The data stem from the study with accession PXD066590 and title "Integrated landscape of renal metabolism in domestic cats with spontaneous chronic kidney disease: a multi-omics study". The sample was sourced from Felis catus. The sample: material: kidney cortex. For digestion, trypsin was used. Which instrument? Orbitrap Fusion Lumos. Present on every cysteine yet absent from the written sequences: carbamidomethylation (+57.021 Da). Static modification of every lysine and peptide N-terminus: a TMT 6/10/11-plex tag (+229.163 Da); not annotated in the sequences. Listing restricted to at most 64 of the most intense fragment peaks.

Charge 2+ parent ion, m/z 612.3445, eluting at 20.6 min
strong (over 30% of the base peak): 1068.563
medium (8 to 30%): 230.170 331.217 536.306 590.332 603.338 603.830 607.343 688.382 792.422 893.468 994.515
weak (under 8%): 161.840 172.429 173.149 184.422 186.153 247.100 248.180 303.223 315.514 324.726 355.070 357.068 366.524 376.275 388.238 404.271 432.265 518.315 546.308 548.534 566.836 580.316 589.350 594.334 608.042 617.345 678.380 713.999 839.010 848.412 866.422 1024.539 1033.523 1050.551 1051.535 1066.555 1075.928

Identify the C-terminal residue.
K, lysine.

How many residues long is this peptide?
Number of residues: 7.

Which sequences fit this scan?
1) TTNAACK - 99%

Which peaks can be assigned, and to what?
230.170 is tag ion, 893.468 is y6, 603.338 is parent-H2O(2+), 603.830 is parent-NH3(2+), 792.422 is y5, 536.306 is y2, 607.343 is y3, 331.217 is b1, 688.382 is b5, 617.345 is b4, 678.380 is y4, 546.308 is b3, 376.275 is y1, 432.265 is b2, 589.350 is a4, 848.412 is b6, 303.223 is a1, 404.271 is a2, 518.315 is a3

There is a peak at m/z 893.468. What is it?
That's y6 at m/z 893.468, in other words the last 6 residues (TNAACK), charge 1+.

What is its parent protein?
DSBA-like thioredoxin domain-containing protein (GSTK1, A0ABI7Y9V5), residues 171 to 177.